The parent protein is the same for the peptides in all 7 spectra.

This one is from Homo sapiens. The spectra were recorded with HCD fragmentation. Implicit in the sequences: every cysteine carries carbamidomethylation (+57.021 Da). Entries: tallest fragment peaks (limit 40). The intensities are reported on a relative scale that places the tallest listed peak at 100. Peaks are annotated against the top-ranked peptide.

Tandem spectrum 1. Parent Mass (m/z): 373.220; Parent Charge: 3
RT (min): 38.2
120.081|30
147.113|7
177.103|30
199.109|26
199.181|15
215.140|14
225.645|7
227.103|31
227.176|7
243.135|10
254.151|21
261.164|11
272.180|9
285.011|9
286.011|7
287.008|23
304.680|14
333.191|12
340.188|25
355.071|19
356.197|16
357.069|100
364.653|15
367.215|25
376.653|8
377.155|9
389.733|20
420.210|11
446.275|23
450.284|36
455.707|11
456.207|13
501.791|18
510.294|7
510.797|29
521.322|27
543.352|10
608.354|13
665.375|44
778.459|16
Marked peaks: 147.113 [y1], 450.284 [y3], 225.645 [y3²⁺], 521.322 [y4], 261.164 [y4²⁺], 608.354 [y5], 304.680 [y5²⁺], 665.375 [y6], 333.191 [y6²⁺], 778.459 [y7], 389.733 [y7²⁺], 446.275 [y8²⁺], 510.797 [y9²⁺], 227.103 [b2], 340.188 [b3], 510.294 [b5], 501.791 [y9-H2O²⁺], 199.109 [a2], 367.215 [p-H2O³⁺], 199.181 [int LL-CO], 215.140 [int EL-CO], 227.176 [int LL], 243.135 [int EL], 120.081 [immonium F]
Interpretation: PELLGSAFRK, very strong, 99%

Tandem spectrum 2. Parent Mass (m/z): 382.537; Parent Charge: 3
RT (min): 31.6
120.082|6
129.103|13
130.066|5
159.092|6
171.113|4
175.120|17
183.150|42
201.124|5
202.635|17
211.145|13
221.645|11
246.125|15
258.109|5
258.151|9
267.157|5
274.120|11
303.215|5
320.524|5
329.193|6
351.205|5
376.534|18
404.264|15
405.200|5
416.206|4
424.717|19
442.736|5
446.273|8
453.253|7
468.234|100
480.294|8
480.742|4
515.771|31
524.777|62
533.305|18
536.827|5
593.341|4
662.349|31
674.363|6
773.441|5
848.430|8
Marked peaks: 175.120 [y1], 303.215 [y2], 404.264 [y3], 202.635 [y3²⁺], 533.305 [y4], 267.157 [y4²⁺], 662.349 [y5], 848.430 [y6], 424.717 [y6²⁺], 468.234 [y7²⁺], 524.777 [y8²⁺], 211.145 [b2], 258.151 [y4-H2O²⁺], 416.206 [y6-NH3²⁺], 515.771 [y8-H2O²⁺], 183.150 [a2], 376.534 [p-H2O³⁺], 201.124 [int LS], 246.125 [int SW-CO], 274.120 [int SW], 159.092 [immonium W]
Interpretation: PLSWEETKR, very strong, 99%

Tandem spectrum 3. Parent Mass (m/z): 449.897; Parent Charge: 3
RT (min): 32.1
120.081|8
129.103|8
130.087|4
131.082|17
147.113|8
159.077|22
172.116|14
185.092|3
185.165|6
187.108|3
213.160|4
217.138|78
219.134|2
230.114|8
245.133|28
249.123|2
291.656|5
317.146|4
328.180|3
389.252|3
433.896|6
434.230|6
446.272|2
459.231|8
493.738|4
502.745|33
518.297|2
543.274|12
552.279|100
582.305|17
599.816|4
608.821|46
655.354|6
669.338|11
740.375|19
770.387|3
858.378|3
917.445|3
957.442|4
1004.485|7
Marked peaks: 147.113 [y1], 389.252 [y3], 518.297 [y4], 655.354 [y5], 328.180 [y5²⁺], 770.387 [y6], 917.445 [y7], 459.231 [y7²⁺], 1004.485 [y8], 502.745 [y8²⁺], 552.279 [y9²⁺], 608.821 [y10²⁺], 245.133 [b2], 129.103 [y1-H2O], 130.087 [y1-NH3], 493.738 [y8-H2O²⁺], 543.274 [y9-H2O²⁺], 599.816 [y10-H2O²⁺], 217.138 [a2], 185.165 [int LV-CO], 187.108 [int VS], 213.160 [int LV], 120.081 [immonium F]
Interpretation: MLVSFDHENKK, very strong, 99%
Probable second peptide in the scan: SAASPFYR/2 at m/z 449.73, with 159.077 [b2], 230.114 [b3], 317.146 [b4], 582.305 [y4], 669.338 [y5], 740.375 [y6]

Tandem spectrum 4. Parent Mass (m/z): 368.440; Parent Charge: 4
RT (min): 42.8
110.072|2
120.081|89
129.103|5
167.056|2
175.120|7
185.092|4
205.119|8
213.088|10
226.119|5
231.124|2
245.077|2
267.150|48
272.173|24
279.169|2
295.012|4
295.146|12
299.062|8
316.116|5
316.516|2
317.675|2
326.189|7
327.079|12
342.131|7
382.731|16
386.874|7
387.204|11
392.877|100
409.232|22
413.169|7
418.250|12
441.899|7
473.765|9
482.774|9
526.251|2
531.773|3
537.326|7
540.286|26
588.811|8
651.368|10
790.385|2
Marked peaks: 175.120 [y1], 272.173 [y2], 409.232 [y3], 205.119 [y3²⁺], 537.326 [y4], 651.368 [y5], 326.189 [y5²⁺], 382.731 [y6²⁺], 418.250 [y7²⁺], 279.169 [y7³⁺], 482.774 [y8²⁺], 540.286 [y9²⁺], 588.811 [y10²⁺], 392.877 [y10³⁺], 441.899 [y11³⁺], 295.146 [b2], 531.773 [b9²⁺], 317.675 [y5-NH3²⁺], 473.765 [y8-H2O²⁺], 267.150 [a2], 185.092 [int PD-CO], 213.088 [int PD], 245.077 [int DE], 316.116 [int DEA], 342.131 [int PDE], 413.169 [int PDEA], 526.251 [int PDEAI], 110.072 [immonium H], 120.081 [immonium F]
Interpretation: FFPDEAINKHPR, strong, 90%

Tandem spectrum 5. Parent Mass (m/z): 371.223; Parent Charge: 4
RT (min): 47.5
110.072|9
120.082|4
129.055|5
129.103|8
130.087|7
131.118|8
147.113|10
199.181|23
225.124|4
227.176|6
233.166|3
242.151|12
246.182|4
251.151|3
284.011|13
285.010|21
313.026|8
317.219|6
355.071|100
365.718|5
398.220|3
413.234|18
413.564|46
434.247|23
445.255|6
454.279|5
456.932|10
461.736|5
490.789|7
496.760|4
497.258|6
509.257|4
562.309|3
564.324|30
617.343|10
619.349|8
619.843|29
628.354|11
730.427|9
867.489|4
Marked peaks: 147.113 [y1], 246.182 [y2], 317.219 [y3], 454.279 [y4], 617.343 [y5], 730.427 [y6], 365.718 [y6²⁺], 867.489 [y7], 434.247 [y7²⁺], 490.789 [y8²⁺], 564.324 [y9²⁺], 628.354 [y10²⁺], 456.932 [y11³⁺], 227.176 [b2], 129.103 [y1-H2O], 130.087 [y1-NH3], 619.843 [y10-NH3²⁺], 199.181 [a2], 242.151 [int LQ], 251.151 [int LH], 398.220 [int FLH], 110.072 [immonium H], 120.082 [immonium F]
Interpretation: ILQFLHIYHAVK, very strong, 99%

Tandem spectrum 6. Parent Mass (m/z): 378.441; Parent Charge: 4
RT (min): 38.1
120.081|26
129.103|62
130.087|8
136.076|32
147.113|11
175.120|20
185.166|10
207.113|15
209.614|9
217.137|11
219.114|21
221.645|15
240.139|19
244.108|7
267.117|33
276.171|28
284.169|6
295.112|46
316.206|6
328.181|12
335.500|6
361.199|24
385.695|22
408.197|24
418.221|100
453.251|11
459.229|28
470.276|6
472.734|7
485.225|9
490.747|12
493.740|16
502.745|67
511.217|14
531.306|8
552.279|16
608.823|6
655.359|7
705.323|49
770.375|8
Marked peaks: 147.113 [y1], 655.359 [y5], 328.181 [y5²⁺], 770.375 [y6], 385.695 [y6²⁺], 459.229 [y7²⁺], 502.745 [y8²⁺], 335.500 [y8³⁺], 552.279 [y9²⁺], 608.823 [y10²⁺], 295.112 [b2], 408.197 [b3], 129.103 [y1-H2O], 130.087 [y1-NH3], 493.740 [y8-H2O²⁺], 267.117 [a2], 120.081 [immonium F], 136.076 [immonium Y]
Interpretation: YMLVSFDHENKK, very strong, 99%

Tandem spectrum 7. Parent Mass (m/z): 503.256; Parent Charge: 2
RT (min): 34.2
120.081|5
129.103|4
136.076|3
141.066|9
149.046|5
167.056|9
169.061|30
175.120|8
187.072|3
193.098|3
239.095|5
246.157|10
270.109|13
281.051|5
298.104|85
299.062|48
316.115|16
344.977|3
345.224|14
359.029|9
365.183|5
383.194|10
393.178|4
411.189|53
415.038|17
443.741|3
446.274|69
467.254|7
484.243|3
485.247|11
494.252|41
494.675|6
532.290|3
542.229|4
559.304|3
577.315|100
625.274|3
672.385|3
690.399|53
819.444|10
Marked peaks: 175.120 [y1], 246.157 [y2], 345.224 [y3], 446.274 [y4], 577.315 [y5], 690.399 [y6], 819.444 [y7], 187.072 [b2], 316.115 [b3], 559.304 [y5-H2O], 672.385 [y6-H2O], 169.061 [b2-H2O], 298.104 [b3-H2O], 411.189 [b4-H2O], 542.229 [b5-H2O], 494.252 [p-H2O²⁺]
Interpretation: [Acetyl]-SGELMTVAR, very strong, 99%

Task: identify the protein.
Glutamate--cysteine ligase catalytic subunit (GCLC, P48506).

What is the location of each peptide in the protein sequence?
PLSWEETKR (9-17), ILQFLHIYHAVK (27-38), YMLVSFDHENKK (53-64), MLVSFDHENKK (54-64), FFPDEAINKHPR (174-185), SGELMTVAR (567-575), PELLGSAFRK (616-625).

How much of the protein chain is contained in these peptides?
A total of 64 of 637 residues (10%).